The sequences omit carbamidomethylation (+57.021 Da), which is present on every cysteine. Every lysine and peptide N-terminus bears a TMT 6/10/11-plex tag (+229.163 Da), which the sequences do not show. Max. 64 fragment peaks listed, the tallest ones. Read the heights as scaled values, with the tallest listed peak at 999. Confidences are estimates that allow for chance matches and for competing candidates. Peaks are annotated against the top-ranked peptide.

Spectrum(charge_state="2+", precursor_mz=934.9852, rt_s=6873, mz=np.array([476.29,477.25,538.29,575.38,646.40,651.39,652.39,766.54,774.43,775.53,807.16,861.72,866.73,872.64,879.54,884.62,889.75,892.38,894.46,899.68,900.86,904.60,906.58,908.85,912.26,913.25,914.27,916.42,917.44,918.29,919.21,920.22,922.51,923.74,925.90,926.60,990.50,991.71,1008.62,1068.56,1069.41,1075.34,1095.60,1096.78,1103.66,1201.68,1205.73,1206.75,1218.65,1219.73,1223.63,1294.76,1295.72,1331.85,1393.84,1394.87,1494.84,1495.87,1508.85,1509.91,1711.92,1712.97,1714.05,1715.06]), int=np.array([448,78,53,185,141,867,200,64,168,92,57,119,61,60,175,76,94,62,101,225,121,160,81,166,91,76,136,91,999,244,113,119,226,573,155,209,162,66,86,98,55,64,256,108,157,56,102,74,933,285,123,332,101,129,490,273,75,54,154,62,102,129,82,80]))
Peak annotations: {"476.29": "b_2", "477.25": "b_2 13C", "538.29": "y_4", "575.38": "b_3", "646.40": "b_4", "651.39": "y_5", "652.39": "y_5 13C", "766.54": "y_6", "774.43": "b_5", "775.53": "b_5 13C", "879.54": "y_7", "925.90": "precursor-H2O^2", "990.50": "b_7", "1008.62": "y_8", "1095.60": "y_9", "1096.78": "y_9 13C", "1103.66": "b_8", "1201.68": "b_9-NH3", "1205.73": "y_10-H2O", "1218.65": "b_9", "1219.73": "b_9 13C", "1223.63": "y_10", "1294.76": "y_11", "1295.72": "y_11 13C", "1331.85": "b_10", "1393.84": "y_12", "1394.87": "y_12 13C", "1494.84": "b_11", "1495.87": "b_11 13C", "1508.85": "y_13", "1509.91": "y_13 13C"}
Call: MDVAQSELDIYLSR
Conf.: 0.99
PTMs: only the fixed ones
Elemental formula: C78[13C]4H134N19[15N]O27S
Theoretical neutral mass: 1867.9553 Da
Intensity explained: 57%
Bond coverage: 11 of 13
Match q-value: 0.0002
Taxon: Homo sapiens
Observed mass: 1867.956 Da
Residues whose order the peaks leave open: L12-R14

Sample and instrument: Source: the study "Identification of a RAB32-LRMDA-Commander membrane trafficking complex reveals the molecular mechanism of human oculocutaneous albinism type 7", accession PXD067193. Biological source: Homo sapiens. Conditions of this sample: material: GFP-trap pulldown from cultured cells; treatment: GFP-trap pull-down; method: TMT 10plex, high-pH fractionated, SPS-MS3, Proteome Discoverer result file. Proteins were digested with trypsin. Which fragmentation method? CID. Fragment tolerance: 0.5 m/z.